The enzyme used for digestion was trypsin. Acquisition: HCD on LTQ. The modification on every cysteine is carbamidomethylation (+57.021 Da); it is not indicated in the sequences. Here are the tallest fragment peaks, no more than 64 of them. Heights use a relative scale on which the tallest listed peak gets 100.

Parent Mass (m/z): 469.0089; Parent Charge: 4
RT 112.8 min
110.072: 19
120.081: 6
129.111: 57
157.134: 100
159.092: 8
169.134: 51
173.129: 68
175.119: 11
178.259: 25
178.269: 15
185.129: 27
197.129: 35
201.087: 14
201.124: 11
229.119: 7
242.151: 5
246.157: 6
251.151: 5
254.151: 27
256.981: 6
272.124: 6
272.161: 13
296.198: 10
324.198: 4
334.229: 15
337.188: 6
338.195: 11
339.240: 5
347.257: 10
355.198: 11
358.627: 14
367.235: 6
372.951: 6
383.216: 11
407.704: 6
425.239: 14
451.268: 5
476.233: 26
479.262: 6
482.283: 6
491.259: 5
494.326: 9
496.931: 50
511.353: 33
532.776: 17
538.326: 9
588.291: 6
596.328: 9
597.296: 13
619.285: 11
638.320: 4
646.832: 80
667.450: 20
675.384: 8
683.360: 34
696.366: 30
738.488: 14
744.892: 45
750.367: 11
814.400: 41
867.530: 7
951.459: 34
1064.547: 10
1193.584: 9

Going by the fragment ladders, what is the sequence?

In neutral form, the 4+ precursor at m/z 469.0089 has a mass of 1872.006 Da.

The y series goes from the C-terminus, and its starting value is water plus a proton (19.018):
y1 175.119: +156.101 = R
y2 246.157: +71.038 = A
y3 383.216: +137.059 = H
y4 482.283: +99.067 = V
y5 596.328: +114.045 = N
y6 683.360: +87.032 = S
y7 814.400: +131.040 = M
y8 951.459: +137.059 = H
y9 1064.547: +113.088 = L/I
y10 1193.584: +129.037 = E
From the final y ion to the full peptide (MH+): 679.43 = residues not identified by this step

b fragments, read from the N-terminus, starting with one proton (1.007):
b2 185.129: +184.122 = a gap that may be A + L/I (this step gives no order)
b3 272.161: +87.032 = S

Given the precursor mass, the b ion at 272.161 and the y ion at 1193.584 break bonds that are 408.28 apart: residues not identified by this step

Reading, N- to C-terminus: [gap 184.122]S[gap 408.28]ELHMSNVHAR (unresolved stretches are given as masses). Leu and Ile weigh the same, so both are written L.

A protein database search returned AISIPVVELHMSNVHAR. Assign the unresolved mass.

- AI: calculated 184.121, observed 184.122
- IPVV: calculated 408.274, observed 408.28
Its calculated mass is 1872.004 Da, and the precursor gives 1872.006.

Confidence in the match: 0.99
Fragment annotation: 175.119 y1+ +R; 246.157 y2+ +A; 383.216 y3+ +H; 482.283 y4+ +V; 596.328 y5+ +N; 683.360 y6+ +S; 814.400 y7+ +M; 407.704 y7++; 951.459 y8+ +H; 476.233 y8++; 1064.547 y9+ +L; 532.776 y9++; 1193.584 y10+ +E; 597.296 y10++; 646.832 y11++ +V; 744.892 y13++ +PV; 496.931 y13+++; 185.129 b2+ +AI; 272.161 b3+ +S; 588.291 y10-H2O++; 638.320 y11-NH3++; 254.151 b3-H2O+; 367.235 b4-H2O+; 157.134 a2+; 169.134 int PV-CO; 173.129 int IS-CO; 197.129 int PV; 201.124 int IS; 229.119 int VE; 251.151 int LH; 296.198 int PVV; 425.239 int PVVE; 479.262 int VELH; 538.326 int PVVEL; 675.384 int PVVELH; 110.072 Imm-H